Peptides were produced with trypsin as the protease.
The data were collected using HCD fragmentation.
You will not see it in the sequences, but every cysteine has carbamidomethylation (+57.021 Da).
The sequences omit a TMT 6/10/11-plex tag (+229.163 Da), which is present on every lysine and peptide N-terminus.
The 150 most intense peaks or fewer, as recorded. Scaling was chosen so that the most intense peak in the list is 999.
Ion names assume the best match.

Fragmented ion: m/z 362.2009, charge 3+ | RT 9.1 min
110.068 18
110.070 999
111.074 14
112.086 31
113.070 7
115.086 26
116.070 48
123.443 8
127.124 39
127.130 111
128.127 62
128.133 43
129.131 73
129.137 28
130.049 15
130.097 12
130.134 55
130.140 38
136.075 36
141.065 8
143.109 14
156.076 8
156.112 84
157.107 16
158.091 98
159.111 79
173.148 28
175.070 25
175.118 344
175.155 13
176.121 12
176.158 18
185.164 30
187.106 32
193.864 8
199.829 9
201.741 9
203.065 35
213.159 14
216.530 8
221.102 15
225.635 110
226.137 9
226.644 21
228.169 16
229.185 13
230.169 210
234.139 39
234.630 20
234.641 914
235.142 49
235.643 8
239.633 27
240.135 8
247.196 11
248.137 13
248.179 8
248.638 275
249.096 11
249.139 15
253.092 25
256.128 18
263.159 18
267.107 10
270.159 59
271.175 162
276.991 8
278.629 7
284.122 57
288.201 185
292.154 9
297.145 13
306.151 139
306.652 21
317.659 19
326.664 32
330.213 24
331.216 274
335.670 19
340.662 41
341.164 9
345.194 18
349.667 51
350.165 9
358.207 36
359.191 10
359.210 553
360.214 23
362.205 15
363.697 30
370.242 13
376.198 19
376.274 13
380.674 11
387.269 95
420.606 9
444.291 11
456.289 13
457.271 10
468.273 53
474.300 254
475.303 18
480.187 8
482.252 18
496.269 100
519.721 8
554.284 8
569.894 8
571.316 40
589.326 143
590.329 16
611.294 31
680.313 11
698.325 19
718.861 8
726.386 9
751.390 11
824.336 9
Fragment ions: 175.118 = y1, 288.201 = y2, 387.269 = y3, 474.300 = y4, 589.326 = y5, 726.386 = y6, 359.210 = b1, 496.269 = b2, 248.638 = b2++, 611.294 = b3, 306.151 = b3++, 698.325 = b4, 349.667 = b4++, 157.107 = y1-H2O, 158.091 = y1-NH3, 271.175 = y2-NH3, 370.242 = y3-NH3, 456.289 = y4-H2O, 457.271 = y4-NH3, 571.316 = y5-H2O, 239.633 = b2-H2O++, 297.145 = b3-H2O++, 680.313 = b4-H2O, 340.662 = b4-H2O++, 331.216 = a1, 468.273 = a2, 159.111 = int. SV-CO, 175.070 = int. DS-CO, 185.164 = int. VL-CO, 187.106 = int. SV, 203.065 = int. DS, 213.159 = int. VL, 253.092 = int. HD, 110.070 = imm(H), 112.086 = imm(R-NH3), 230.169 = whole tag, 127.124 = reporter ion, 127.130 = reporter ion, 128.127 = reporter ion, 128.133 = reporter ion, 129.131 = reporter ion, 129.137 = reporter ion, 130.134 = reporter ion, 130.140 = reporter ion, 111.074 = imm(H) isotope, 176.121 = y1 isotope, 240.135 = b2-H2O++ isotope, 249.139 = b2++ isotope, 306.652 = b3++ isotope, 341.164 = b4-H2O++ isotope, 350.165 = b4++ isotope, 360.214 = b1 isotope, 475.303 = y4 isotope, 590.329 = y5 isotope
Peptide call: EHDSVLR (confidence 0.99)
Mods: only the fixed ones
Molecular formula: C43[13C]4H78N13[15N]O15
Calculated monoisotopic mass: 1083.5876 Da
Error: -6.2 ppm
Intensity explained: 70%
Bonds covered: 6 of 6
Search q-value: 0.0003